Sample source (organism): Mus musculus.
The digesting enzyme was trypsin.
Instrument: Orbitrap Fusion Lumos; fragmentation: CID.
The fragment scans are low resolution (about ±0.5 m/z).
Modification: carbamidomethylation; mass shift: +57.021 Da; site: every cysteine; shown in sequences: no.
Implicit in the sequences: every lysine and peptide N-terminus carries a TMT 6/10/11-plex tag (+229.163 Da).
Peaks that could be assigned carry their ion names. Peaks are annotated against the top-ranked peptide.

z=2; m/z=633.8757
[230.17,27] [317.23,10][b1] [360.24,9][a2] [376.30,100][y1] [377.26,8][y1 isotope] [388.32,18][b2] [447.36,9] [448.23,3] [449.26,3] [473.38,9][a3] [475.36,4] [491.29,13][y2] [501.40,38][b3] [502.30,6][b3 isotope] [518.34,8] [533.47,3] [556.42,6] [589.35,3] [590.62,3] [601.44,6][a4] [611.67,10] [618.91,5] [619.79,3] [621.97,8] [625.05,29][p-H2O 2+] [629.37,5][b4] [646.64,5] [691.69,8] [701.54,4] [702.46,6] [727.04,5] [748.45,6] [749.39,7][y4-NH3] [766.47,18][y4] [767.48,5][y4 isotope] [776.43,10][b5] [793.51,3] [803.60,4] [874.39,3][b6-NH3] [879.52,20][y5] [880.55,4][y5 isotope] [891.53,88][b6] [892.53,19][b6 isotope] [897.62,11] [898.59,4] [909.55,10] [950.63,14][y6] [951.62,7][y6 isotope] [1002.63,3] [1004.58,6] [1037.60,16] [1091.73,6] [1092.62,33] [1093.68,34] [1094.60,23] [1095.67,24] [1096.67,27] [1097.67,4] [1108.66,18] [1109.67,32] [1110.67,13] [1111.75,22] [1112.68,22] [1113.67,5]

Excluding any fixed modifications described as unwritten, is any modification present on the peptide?
Modifications to report: none.

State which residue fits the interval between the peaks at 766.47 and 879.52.
Observed 113.05, residue mass 113.08, matched to leucine or isoleucine (L/I).

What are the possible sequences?
SALQFDK [99%]

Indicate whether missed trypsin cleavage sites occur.
None present.